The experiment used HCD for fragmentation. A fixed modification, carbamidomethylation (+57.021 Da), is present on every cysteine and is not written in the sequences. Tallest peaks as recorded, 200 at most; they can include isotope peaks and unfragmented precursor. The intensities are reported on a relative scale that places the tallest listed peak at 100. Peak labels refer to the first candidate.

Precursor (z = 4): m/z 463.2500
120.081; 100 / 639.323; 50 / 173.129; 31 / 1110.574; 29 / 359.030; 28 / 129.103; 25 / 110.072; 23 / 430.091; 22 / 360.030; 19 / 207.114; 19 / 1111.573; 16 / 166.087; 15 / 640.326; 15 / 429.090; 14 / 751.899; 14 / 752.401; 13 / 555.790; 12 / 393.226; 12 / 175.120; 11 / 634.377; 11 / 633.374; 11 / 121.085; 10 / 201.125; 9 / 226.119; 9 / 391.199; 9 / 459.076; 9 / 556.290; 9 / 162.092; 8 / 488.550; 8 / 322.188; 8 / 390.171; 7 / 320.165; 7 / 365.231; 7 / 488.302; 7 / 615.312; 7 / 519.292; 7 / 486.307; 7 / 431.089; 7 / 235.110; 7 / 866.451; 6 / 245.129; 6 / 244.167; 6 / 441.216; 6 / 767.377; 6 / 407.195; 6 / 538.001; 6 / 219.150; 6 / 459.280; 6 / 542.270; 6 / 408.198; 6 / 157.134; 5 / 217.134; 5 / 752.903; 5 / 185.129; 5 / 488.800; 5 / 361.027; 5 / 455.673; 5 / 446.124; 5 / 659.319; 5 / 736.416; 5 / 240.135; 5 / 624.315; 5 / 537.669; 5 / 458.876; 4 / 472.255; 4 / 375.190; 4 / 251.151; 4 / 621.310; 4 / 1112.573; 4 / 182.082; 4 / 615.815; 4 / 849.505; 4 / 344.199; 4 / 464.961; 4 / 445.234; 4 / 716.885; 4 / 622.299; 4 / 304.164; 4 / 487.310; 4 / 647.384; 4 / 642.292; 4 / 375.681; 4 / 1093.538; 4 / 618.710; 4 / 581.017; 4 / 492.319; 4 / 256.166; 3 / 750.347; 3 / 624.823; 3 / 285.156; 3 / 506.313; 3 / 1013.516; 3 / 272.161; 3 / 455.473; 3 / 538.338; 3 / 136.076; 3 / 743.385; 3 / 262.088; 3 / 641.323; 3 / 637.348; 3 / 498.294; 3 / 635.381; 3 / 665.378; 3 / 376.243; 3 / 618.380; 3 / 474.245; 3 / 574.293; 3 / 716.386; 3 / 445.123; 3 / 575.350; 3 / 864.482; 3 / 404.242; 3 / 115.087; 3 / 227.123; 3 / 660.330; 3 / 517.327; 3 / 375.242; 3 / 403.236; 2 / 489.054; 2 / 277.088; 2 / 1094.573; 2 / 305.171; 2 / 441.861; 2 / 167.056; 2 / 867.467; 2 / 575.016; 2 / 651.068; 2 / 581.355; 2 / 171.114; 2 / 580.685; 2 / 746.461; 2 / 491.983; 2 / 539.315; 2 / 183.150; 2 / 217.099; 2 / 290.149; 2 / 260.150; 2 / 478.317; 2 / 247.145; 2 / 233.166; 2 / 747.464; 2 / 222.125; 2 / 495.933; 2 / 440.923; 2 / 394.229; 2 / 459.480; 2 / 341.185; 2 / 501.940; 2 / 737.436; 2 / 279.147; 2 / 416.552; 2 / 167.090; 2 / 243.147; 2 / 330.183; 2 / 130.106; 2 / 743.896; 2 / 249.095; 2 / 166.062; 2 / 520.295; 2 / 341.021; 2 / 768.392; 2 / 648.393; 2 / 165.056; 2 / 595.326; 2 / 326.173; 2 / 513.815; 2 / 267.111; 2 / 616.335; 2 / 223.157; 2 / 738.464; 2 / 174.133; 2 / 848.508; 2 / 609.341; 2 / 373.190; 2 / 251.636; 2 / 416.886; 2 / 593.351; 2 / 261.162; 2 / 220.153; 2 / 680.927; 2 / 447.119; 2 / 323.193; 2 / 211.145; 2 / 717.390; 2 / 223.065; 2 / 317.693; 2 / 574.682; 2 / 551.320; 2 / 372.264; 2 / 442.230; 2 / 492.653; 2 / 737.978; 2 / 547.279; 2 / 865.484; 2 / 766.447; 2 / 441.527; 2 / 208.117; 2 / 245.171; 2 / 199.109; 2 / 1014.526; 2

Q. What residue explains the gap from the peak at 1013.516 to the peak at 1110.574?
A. Peak-to-peak difference 97.058; matches proline (P), residue mass 97.053.

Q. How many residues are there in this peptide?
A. The peptide is 16 residues long.

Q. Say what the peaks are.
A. 120.08 [imm(F)], 639.32 [y5], 173.13 [internal-SL-CO], 1110.57 [y9], 110.07 [imm(H)], 207.11 [a2], 1111.57 [y9 iso1], 640.33 [y5 iso1], 751.90 [y13^2+], 752.40 [y13^2+ iso1], 555.79 [y9^2+], 393.23 [internal-AALH], 175.12 [y1], 121.09 [imm(F) iso1], 201.13 [internal-SL], 226.12 [internal-QP], 556.29 [y9^2+ iso1], 322.19 [internal-ALH], 320.17 [y5^2+], 615.31 [y10-H2O^2+], 235.11 [b2], 866.45 [y7], 245.13 [internal-PF], 441.22 [y3], 767.38 [y6], 219.15 [internal-FV-CO], 542.27 [y4], 157.13 [internal-LA-CO], 217.13 [internal-PF-CO], 752.90 [y13^2+ iso2], 185.13 [internal-LA], 624.32 [y10^2+], 472.26 [b5-H2O], 375.19 [y6-H2O^2+], 251.15 [internal-LH], 621.31 [y5-H2O], 1112.57 [y9 iso2], 615.82 [y10-H2O^2+ iso1], 344.20 [internal-PFV], 716.89 [y12^2+ iso1], 622.30 [y5-NH3], 304.16 [y2], 375.68 [y6-NH3^2+], 1093.54 [y9-NH3], 256.17 [internal-LAA], 750.35 [y6-NH3], 624.82 [y10^2+ iso1], 1013.52 [y8], 272.16 [internal-SLA], 743.39 [y13-NH3^2+], 716.39 [y12^2+], 227.12 [internal-QP iso1], 171.11 [internal-PT-CO], 217.10 [b2-H2O], 247.15 [internal-FV], 394.23 [internal-AALH iso1], 416.55 [y10^3+], 330.18 [b3-H2O], 267.11 [internal-HE], 223.16 [internal-LH-CO], 174.13 [internal-SL-CO iso1], 416.89 [y10^3+ iso1], 220.15 [internal-FV-CO iso1], 323.19 [internal-ALH iso1], 717.39 [y12^2+ iso2], 547.28 [y9-NH3^2+], 208.12 [a2 iso1], 199.11 [internal-PT], 1014.53 [y8 iso1]

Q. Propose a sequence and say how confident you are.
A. FSLAALHPFVQPTHER
Reliability: 99%